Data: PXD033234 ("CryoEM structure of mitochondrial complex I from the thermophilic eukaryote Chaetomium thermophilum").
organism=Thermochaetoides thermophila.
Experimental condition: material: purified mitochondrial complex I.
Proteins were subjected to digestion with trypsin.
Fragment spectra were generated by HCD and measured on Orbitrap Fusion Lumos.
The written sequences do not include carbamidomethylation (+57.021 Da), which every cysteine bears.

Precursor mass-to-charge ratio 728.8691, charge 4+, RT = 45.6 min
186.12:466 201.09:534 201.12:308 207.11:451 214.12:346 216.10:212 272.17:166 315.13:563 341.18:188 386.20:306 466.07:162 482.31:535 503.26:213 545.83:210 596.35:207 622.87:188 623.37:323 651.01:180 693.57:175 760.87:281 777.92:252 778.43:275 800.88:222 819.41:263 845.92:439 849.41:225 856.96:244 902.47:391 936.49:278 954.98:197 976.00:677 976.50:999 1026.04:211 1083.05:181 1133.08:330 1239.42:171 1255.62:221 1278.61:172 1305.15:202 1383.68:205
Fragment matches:
- 976.50: y16(2+) M+1
- 976.00: y16(2+)
- 315.13: b3
- 482.31: y4
- 201.09: b2
- 845.92: y14(2+)
- 902.47: y15(2+)
- 1133.08: y19(2+)
- 760.87: y12(2+)
- 1255.62: y10
- 596.35: y5
- 1383.68: y11
- 651.01: y16(3+)
- 272.17: y2
Leading candidate: AENVAYTNVFLGLHQDLMYHNPIPR 0.99
PTMs: none | Molecular formula: C132H198N36O37S | Calculated mass: 2911.4439 Da | Error: +1.2 ppm | Explained intensity: 47% | Measured neutral mass: 2911.447 Da